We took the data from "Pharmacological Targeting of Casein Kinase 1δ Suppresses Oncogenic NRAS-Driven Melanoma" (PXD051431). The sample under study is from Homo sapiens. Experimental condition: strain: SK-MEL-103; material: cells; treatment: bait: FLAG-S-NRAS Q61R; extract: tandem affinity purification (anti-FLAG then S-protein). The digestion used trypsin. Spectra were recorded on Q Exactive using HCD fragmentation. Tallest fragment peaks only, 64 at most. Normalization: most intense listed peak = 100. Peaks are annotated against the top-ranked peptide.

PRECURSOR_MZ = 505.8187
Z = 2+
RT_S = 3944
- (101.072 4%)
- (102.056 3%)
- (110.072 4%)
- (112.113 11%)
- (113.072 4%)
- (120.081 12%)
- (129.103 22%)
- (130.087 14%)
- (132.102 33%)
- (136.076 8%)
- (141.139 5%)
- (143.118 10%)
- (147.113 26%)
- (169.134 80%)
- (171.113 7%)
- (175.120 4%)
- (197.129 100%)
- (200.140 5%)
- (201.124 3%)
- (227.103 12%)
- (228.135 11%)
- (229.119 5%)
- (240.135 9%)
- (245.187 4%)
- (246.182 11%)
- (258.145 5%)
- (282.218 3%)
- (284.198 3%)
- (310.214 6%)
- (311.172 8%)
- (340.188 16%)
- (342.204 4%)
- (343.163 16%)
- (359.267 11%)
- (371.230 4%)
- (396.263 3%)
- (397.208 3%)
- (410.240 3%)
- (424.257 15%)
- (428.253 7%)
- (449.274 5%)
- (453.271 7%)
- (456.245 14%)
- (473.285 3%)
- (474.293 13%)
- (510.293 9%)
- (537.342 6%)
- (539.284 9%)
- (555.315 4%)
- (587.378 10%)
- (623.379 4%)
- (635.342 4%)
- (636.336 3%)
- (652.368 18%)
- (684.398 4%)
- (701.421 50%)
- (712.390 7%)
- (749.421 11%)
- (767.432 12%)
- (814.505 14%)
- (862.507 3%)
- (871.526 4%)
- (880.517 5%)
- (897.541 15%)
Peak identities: 197.129 -> b2, 169.134 -> a2, 701.421 -> y6, 147.113 -> y1, 129.103 -> y1-H2O, 652.368 -> b6, 343.163 -> internal LND, 424.257 -> b4, 130.087 -> y1-NH3, 456.245 -> internal LNDI, 814.505 -> y7, 228.135 -> internal LN, 359.267 -> y3, 112.113 -> a1, 246.182 -> y2, 143.118 -> internal GL-CO, 587.378 -> y5, 539.284 -> b5, 171.113 -> internal GL, 310.214 -> b3, 200.140 -> internal LN-CO, 229.119 -> internal DI, 684.398 -> y6-NH3, 342.204 -> internal DIL, 871.526 -> y8, 635.342 -> b6-NH3, 201.124 -> internal DI-CO, 282.218 -> a3, 396.263 -> a4
Sequence: (+26)-LGLNDILVK
Probability correct: 65%
Observed mass: 1009.623 Da